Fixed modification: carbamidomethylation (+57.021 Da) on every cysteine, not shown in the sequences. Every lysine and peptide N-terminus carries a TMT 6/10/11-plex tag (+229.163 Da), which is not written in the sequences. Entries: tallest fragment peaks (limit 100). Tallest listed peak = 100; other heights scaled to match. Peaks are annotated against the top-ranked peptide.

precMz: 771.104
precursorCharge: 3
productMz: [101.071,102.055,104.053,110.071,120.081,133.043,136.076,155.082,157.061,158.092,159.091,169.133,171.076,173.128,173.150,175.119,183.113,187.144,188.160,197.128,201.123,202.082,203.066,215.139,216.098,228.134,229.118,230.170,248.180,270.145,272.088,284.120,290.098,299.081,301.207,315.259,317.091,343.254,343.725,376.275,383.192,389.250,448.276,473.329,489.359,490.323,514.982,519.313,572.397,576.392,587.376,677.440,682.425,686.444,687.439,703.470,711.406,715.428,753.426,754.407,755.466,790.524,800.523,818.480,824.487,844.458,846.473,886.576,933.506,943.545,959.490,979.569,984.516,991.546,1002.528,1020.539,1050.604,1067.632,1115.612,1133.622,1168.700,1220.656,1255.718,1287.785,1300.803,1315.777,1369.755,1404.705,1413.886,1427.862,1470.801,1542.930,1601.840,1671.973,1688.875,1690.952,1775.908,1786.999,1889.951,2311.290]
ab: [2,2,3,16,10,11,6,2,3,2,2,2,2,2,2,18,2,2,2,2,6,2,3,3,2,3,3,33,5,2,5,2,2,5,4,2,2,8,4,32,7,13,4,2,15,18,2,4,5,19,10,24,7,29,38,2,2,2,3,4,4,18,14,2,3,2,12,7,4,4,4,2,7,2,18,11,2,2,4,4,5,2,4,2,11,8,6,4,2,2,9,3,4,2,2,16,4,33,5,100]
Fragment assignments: 120.081 F immonium; 133.043 C(cam) immonium; 230.170 whole tag; 272.088 SDS-H2O internal; 290.098 SDS internal; 315.259 a1; 343.254 b1; 376.275 y1; 489.359 y2; 490.323 b2; 576.392 y3; 587.376 b3; 677.440 y4; 686.444 b4; 790.524 y5; 818.480 a5; 846.473 b5; 933.506 b6; 1002.528 b7-H2O; 1020.539 b7; 1115.612 b8-H2O; 1133.622 b8; 1220.656 b9; 1404.705 b11-H2O; 2311.290 parent
Putative IDs:
- IFPVCSSLSDSVITSLK (very strong)
Modified residues: only the fixed ones; Monoisotopic mass: 2310.2911 Da; Intensity explained: 51%; Protein's organism: Homo sapiens; Neutral mass: 2310.290 Da

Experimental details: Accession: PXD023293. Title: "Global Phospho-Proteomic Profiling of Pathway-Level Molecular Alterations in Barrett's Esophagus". This one is from Homo sapiens. enzyme=trypsin. Measurements were performed with Q Exactive HF-X as the instrument. Peaks come from MaxQuant's processed lists, in which most multiply charged fragments are given as 1+.